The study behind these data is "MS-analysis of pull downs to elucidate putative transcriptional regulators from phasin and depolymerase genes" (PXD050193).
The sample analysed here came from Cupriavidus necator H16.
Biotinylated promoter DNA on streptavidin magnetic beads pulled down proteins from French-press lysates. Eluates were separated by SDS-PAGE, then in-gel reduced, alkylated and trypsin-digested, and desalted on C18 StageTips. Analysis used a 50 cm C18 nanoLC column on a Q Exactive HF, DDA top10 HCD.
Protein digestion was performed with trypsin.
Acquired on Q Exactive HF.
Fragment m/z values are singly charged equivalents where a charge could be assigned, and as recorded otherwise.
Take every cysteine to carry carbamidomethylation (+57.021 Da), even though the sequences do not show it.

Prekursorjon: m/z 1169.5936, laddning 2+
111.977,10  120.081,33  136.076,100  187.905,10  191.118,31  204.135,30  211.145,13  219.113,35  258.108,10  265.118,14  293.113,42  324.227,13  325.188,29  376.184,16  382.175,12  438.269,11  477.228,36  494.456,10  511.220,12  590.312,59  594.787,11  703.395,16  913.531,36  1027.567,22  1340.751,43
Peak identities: {"y2": 204.135, "y4": 376.184, "y5": 477.228, "y6": 590.312, "y7": 703.395, "y9": 913.531, "y10": 1027.567, "y13": 1340.751, "b2": 219.113, "b3": 382.175, "b4": 511.220, "a2": 191.118, "PL internal": 211.145, "YE-CO internal": 265.118, "YE internal": 293.113, "PLI internal": 324.227, "INP internal": 325.188, "INPL internal": 438.269, "imm. F": 120.081, "imm. Y": 136.076}
First choice: AFYETDASLAEINPLILTGDGK
Match probability: 99%
Other possibilities: none found
Molecular formula: C105H164N24O36; Precursor mass error: -0.6 ppm; Cleavages seen: 11 of 21; Taxon: Cupriavidus necator; Stretches of unproven order: A1-F2, T5-L9, A10-I12, P14-L15, G19-D20, G21-K22